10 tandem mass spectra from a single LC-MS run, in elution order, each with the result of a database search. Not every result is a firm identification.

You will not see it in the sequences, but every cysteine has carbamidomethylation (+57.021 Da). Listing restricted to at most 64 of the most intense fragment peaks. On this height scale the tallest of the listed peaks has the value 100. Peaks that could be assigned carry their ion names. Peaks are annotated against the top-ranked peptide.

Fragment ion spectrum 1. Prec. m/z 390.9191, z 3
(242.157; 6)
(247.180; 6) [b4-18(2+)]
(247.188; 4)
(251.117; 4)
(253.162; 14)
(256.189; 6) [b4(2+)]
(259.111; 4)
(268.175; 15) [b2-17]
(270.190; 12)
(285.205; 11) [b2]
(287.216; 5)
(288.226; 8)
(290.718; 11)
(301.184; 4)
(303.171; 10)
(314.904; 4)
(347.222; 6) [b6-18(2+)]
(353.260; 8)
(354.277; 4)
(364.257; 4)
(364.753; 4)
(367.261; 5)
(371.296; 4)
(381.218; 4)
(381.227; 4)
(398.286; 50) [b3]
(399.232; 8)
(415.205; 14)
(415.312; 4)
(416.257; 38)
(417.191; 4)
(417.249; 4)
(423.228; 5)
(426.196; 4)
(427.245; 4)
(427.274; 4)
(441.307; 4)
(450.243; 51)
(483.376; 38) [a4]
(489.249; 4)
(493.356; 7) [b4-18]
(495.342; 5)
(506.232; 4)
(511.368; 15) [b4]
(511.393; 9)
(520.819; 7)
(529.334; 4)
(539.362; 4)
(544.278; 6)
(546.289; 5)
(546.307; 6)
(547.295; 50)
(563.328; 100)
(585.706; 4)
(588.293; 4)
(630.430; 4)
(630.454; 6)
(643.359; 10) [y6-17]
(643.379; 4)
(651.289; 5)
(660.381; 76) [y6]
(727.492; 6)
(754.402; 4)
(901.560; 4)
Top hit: RKLLAEVTLK, probability 45% or something unlisted, probability 55%

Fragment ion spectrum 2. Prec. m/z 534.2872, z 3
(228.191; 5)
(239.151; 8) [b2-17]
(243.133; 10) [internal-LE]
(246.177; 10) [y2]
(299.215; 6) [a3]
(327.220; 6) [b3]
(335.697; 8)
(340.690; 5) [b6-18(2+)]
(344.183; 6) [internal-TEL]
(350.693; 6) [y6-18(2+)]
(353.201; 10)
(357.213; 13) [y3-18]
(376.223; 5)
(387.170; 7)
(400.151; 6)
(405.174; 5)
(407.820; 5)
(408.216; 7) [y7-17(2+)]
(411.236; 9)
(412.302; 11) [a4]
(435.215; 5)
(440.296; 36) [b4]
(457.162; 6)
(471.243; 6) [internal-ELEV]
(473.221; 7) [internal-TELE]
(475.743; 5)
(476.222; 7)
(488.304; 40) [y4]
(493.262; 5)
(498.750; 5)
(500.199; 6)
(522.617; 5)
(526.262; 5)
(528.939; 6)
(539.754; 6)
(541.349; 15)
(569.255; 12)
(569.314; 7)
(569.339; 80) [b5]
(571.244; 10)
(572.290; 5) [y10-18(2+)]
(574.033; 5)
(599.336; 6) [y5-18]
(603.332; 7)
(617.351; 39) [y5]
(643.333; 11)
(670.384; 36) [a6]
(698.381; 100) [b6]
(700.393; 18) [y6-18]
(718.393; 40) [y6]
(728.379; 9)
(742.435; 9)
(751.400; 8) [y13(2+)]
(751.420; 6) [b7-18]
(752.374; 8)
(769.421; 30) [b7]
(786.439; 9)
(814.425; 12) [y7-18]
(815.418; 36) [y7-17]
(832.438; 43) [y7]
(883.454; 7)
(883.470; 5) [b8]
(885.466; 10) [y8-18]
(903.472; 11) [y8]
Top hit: VRALEEANTELEVK, probability 99%
Protein match: Keratin, type I cytoskeletal 17 (KRT17, Q04695) | Species: Homo sapiens

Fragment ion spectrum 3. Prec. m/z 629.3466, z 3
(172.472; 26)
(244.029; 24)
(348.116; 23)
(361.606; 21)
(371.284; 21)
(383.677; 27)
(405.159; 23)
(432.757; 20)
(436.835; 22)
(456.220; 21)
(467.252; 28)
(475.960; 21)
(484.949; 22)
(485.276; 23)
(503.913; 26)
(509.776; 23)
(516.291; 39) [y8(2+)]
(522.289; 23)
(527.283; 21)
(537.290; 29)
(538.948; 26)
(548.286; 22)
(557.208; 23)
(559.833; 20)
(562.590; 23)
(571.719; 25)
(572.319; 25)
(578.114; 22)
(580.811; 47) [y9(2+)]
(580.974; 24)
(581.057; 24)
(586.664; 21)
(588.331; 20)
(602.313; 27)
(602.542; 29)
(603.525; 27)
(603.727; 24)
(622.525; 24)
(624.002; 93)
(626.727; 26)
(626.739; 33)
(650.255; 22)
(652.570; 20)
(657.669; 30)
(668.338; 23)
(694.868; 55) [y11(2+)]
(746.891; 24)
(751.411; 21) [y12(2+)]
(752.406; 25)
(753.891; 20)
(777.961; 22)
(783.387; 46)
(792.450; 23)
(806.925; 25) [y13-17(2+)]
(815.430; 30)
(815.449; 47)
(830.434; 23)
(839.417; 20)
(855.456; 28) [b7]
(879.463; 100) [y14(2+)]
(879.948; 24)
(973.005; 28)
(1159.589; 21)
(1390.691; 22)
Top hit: KQQLEVELRQVTQMR, probability 90%
Protein match: Desmoplakin (DSP, P15924) | Species: Homo sapiens

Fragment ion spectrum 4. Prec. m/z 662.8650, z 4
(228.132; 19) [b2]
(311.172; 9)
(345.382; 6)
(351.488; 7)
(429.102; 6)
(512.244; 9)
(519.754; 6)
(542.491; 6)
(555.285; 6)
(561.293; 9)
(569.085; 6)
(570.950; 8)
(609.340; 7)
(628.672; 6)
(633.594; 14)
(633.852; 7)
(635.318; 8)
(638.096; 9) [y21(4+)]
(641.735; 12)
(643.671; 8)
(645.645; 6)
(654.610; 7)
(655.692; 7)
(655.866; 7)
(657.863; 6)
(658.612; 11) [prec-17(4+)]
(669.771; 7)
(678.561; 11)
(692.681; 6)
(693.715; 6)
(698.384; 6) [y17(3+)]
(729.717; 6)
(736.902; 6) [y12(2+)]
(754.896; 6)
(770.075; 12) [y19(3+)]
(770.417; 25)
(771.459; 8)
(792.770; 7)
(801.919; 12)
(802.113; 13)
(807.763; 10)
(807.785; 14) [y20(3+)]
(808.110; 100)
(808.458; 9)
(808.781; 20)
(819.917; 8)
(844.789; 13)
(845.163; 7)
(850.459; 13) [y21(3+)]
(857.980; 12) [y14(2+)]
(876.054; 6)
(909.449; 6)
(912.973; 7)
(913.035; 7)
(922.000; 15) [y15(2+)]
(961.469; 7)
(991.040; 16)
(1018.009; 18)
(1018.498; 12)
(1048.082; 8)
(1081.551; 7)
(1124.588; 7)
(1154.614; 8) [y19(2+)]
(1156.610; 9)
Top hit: VQISQLHQEIQRLQSQTENLKK, probability 90%
Protein match: Keratin, type II cytoskeletal 78 (KRT78, Q8N1N4) | Species: Homo sapiens

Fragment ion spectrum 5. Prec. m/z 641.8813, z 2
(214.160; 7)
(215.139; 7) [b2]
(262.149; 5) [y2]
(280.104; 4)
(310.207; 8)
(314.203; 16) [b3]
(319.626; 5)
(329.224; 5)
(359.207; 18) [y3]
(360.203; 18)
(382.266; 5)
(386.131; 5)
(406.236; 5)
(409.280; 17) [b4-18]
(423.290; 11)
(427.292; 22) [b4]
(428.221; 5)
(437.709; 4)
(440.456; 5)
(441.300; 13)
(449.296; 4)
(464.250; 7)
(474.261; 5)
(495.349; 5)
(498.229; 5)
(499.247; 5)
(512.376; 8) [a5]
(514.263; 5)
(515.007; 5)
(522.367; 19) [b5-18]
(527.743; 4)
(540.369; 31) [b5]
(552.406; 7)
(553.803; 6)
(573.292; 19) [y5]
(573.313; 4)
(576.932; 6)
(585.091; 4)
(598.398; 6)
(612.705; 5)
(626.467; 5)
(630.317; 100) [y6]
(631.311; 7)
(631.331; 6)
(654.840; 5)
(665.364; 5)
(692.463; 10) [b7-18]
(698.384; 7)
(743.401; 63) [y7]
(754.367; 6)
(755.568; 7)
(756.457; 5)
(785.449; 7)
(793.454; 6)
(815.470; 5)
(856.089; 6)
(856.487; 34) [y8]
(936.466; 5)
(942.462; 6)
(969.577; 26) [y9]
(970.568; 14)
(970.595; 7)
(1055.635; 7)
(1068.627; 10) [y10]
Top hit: TLVLLLGVDPSR, probability 90%
Protein match: Serine/threonine-protein kinase mTOR (MTOR, P42345) | Species: Homo sapiens

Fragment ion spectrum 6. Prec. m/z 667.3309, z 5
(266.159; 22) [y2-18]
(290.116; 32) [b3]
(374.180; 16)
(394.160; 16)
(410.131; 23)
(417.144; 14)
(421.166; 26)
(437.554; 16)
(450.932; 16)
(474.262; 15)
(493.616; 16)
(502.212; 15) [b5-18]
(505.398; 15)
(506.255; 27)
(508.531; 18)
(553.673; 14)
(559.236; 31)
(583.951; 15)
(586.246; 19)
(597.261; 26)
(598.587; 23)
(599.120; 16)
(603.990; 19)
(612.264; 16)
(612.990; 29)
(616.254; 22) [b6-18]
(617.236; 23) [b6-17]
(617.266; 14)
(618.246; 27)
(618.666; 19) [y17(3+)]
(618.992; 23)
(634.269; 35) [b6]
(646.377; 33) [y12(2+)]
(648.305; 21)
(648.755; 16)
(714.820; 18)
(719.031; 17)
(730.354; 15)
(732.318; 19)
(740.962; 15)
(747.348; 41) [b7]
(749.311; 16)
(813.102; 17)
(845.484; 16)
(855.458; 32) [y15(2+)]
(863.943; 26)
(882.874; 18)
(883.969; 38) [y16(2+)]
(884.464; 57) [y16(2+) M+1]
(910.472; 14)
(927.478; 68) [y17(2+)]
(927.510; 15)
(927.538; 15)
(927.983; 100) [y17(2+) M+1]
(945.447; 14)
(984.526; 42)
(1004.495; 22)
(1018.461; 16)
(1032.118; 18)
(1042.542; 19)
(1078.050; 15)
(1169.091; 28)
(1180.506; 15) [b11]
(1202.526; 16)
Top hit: TMGMVNIFNGDADLSGMTWSHGLSVSKVLHK, probability 90%
Protein match: Serpin B4 (SERPINB4, P48594) | Species: Homo sapiens

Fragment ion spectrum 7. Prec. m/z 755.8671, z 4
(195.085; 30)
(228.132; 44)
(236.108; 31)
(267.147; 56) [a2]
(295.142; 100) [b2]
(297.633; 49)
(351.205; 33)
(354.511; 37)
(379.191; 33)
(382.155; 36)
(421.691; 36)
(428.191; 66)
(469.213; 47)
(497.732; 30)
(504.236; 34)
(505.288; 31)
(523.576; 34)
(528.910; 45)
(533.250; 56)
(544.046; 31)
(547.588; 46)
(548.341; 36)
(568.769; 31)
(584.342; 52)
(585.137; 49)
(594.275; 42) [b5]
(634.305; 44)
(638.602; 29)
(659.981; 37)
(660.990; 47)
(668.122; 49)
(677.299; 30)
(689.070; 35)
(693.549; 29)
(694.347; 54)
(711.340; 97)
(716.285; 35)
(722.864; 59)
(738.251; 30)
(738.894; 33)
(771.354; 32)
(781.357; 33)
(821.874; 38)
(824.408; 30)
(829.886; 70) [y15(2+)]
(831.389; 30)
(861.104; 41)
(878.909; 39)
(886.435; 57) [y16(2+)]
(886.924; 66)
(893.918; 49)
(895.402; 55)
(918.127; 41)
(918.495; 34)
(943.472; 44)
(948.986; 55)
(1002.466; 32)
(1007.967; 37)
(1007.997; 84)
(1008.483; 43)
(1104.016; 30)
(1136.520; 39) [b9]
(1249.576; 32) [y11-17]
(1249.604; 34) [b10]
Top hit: FFMPAWNLEIIGTYAQTEMGHGTHLR, probability 60% or something unlisted, probability 40%

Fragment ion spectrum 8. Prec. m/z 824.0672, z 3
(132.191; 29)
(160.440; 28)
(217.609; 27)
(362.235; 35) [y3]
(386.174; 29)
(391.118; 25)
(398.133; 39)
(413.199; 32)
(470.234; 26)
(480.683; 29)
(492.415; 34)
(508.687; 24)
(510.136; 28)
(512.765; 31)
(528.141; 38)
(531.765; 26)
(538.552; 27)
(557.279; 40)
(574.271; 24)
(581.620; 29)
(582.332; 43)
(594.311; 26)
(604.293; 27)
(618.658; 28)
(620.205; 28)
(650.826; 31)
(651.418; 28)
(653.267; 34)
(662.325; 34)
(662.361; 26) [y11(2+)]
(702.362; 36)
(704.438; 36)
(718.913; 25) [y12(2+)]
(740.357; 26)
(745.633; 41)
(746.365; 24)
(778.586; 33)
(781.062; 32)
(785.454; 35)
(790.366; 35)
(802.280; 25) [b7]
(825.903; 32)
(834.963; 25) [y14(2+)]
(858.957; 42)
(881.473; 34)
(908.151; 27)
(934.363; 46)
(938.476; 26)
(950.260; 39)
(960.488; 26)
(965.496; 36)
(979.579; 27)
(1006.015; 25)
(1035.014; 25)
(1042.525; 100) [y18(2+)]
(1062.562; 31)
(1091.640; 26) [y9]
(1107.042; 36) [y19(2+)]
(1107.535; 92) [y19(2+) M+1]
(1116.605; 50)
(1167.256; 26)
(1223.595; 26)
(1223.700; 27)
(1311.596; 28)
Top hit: EQEGNDEMTLTMQFLLDISKK, probability 90%
Protein match: NACHT, LRR and PYD domains-containing protein 10 (NLRP10, Q86W26) | Species: Homo sapiens

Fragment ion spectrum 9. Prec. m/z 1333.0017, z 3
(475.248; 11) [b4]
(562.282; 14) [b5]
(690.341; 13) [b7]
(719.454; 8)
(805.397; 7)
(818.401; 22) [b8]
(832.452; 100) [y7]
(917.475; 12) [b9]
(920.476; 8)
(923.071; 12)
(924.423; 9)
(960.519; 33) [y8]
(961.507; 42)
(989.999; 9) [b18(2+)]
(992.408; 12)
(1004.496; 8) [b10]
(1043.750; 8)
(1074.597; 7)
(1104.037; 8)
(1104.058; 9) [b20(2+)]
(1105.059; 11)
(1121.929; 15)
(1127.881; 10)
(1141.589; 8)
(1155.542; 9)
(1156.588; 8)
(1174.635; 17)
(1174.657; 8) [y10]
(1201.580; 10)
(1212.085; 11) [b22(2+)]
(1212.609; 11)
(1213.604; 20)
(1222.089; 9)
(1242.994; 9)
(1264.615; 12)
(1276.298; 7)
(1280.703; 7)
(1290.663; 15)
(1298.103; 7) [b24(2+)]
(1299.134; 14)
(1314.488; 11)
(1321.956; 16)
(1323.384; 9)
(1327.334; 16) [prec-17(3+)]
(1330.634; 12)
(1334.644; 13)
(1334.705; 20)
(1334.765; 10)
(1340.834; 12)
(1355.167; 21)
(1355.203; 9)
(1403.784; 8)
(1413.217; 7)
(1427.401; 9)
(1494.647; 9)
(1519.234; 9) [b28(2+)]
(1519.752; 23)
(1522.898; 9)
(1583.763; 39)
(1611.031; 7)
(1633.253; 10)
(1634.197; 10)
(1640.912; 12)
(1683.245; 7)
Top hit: FLVDSGAQVSVVHPNLWEEVTDGDLDTLQPFENVVK, probability 90%
Protein match: Retroviral-like aspartic protease 1 (ASPRV1, Q53RT3) | Species: Homo sapiens

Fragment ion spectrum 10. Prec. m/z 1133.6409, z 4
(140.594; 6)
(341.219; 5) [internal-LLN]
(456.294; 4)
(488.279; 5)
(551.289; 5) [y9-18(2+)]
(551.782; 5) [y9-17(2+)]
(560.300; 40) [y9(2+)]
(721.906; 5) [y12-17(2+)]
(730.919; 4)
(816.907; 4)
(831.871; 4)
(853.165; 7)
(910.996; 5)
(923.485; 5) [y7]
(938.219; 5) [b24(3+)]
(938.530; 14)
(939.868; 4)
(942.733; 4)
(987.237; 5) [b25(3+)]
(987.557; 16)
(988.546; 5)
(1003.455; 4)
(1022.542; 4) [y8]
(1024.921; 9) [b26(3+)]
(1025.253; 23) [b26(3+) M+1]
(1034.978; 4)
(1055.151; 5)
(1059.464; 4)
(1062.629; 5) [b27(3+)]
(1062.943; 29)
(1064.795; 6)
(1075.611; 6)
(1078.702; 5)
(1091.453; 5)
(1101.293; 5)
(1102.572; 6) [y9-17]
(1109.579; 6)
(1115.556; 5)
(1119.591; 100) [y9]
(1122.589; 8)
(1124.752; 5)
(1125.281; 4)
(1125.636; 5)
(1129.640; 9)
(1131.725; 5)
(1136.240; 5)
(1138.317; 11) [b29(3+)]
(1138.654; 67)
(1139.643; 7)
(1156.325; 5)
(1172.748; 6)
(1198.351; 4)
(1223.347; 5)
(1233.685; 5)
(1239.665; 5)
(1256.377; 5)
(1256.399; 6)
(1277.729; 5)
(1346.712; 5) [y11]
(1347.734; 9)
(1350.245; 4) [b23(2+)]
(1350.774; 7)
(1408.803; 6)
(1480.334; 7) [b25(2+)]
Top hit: WVIPELIGHTIVTVLLLMSLHWFIFLLNLPVATWNIYR, probability 60% or something unlisted, probability 40%

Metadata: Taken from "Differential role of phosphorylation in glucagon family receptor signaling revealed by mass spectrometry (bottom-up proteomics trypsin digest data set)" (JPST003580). The sample under study is from Homo sapiens. Conditions of this sample: strain: FreeStyle 293-F; material: cells; treatment: vehicle (DMSO); time: 10 min. The peptides result from digestion with trypsin.